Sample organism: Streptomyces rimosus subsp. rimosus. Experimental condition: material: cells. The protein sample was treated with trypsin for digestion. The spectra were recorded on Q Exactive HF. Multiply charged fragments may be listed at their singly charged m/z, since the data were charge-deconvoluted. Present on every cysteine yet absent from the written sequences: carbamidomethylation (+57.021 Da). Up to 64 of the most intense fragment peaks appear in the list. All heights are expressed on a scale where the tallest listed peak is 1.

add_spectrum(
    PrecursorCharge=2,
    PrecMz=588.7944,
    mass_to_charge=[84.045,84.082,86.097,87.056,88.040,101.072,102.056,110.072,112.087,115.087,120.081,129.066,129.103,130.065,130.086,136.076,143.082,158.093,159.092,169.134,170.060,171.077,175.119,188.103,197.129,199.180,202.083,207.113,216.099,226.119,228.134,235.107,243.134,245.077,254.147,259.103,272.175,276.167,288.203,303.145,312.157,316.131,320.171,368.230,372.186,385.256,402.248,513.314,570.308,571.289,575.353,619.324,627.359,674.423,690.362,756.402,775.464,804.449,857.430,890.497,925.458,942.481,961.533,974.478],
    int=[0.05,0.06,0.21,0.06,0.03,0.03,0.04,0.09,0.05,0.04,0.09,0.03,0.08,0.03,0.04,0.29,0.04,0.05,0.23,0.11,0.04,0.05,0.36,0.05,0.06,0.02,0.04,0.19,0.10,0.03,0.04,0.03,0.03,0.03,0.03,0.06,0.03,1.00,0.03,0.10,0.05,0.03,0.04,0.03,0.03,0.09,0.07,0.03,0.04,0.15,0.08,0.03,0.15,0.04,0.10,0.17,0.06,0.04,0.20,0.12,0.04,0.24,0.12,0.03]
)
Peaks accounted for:
| m/z | ion |
|---|---|
| 175.12 | y1 +R |
| 288.20 | y2 +L |
| 385.26 | y3 +P |
| 513.31 | y4 +Q |
| 627.36 | y5 +N |
| 756.40 | y6 +E |
| 942.48 | y7 +W |
| 235.11 | b2 +AY |
| 158.09 | y1-NH3 |
| 368.23 | y3-NH3 |
| 925.46 | y7-NH3 |
| 207.11 | a2 |
| 84.05 | immonium E-H2O |
| 86.10 | immonium L/I |
| 87.06 | immonium N |
| 101.07 | immonium Q |
| 102.06 | immonium E |
| 112.09 | immonium R-NH3 |
| 136.08 | immonium Y |
| 159.09 | immonium W |
Best hit: AYWENQPLR 99%
Mods: none; Chemical formula: C54H77N15O15; Calculated mass: 1175.5724 Da; Protein match: Alkaline phosphatase D (phoD1, A0ABY3Z940); Residues: 313-321; Taxon: Streptomyces rimosus